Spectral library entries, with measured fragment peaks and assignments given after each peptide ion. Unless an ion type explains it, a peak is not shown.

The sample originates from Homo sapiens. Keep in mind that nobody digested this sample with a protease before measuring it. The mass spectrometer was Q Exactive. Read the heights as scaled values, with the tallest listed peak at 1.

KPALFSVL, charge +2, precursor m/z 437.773
120.078 (0.06) (immonium F)
132.102 (0.60) (y1)
141.102 (0.02) (internal PA-CO)
159.113 (0.03) (internal SV-CO)
169.097 (0.05) (internal PA)
187.108 (0.03) (internal SV)
226.155 (0.03) (b2)
231.170 (0.08) (y2)
279.181 (0.03) (b5 2+)
282.181 (0.10) (internal PAL)
297.193 (0.05) (b3)
313.686 (0.05) (b6-H2O 2+)
322.696 (0.01) (b6 2+)
410.277 (0.12) (b4)
429.248 (0.07) (internal PALF)
516.282 (0.04) (internal PALFS)
557.345 (0.21) (b5)
616.378 (0.07) (a6)
626.366 (0.64) (b6-H2O)
644.376 (1.00) (b6)
715.448 (0.21) (a7)
725.430 (0.23) (b7-H2O)
743.444 (0.83) (b7)
ID confidence: 0.98